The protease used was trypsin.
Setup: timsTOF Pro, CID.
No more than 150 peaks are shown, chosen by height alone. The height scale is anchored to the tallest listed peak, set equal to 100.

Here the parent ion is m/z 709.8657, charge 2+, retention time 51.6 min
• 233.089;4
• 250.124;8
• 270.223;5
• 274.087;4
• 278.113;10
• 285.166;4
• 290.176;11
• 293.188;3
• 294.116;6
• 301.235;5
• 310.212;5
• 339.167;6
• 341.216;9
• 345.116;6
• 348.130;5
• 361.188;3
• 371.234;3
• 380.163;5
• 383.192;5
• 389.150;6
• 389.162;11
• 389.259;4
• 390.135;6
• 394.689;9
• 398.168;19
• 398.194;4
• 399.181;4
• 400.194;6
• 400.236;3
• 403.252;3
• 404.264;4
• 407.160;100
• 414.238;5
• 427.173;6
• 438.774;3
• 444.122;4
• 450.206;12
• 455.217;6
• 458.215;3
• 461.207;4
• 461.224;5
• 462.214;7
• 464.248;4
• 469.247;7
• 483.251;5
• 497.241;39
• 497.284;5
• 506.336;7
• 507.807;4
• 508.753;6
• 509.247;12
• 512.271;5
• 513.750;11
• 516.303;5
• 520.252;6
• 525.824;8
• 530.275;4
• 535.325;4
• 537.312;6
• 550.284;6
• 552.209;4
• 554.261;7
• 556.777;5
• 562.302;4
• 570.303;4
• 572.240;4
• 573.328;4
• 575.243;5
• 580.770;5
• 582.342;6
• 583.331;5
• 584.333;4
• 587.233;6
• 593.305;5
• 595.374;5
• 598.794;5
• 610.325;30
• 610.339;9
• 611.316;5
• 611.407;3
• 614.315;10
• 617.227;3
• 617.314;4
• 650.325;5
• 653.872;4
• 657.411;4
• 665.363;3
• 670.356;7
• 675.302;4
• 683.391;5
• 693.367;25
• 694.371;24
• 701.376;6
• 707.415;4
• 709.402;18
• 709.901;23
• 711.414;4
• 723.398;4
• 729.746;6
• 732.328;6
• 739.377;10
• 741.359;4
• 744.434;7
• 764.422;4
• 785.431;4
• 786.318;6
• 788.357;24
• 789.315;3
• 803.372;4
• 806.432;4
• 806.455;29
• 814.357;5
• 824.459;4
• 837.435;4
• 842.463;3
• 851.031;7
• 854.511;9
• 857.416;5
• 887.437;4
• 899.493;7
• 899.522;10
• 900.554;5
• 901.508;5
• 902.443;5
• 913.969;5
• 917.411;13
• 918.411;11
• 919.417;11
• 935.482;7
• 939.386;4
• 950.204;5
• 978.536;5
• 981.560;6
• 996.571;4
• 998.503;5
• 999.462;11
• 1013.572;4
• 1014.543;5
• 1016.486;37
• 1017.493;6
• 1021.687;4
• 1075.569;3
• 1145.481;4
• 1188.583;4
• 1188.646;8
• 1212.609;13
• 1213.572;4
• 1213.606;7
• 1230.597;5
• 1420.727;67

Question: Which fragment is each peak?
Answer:
| m/z | ion |
|---|---|
| 290.176 | y3 |
| 403.252 | y4 |
| 899.493 | y9 |
| 278.113 | b2 |
| 407.160 | b3 |
| 520.252 | b4 |
| 732.328 | b6 |
| 917.411 | b8 |
| 1016.486 | b9 |
| 1230.597 | b11 |
| 389.150 | b3-H2O |
| 390.135 | b3-NH3 |
| 999.462 | b9-NH3 |
| 1212.609 | b11-H2O |
| 1213.572 | b11-NH3 |
| 250.124 | a2 |
| 455.217 | ELPD internal |
| 497.241 | PDGQV internal |
| 610.325 | PDGQVI internal |
| 918.411 | b8 isotope |
| 919.417 | b8 2nd isotope |
| 1017.493 | b9 isotope |
| 1213.606 | b11-H2O isotope |

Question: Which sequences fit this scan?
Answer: NYELPDGQVITIG (very strong)

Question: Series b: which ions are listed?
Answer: b2, b3, b4, b6, b8, b9 and b11.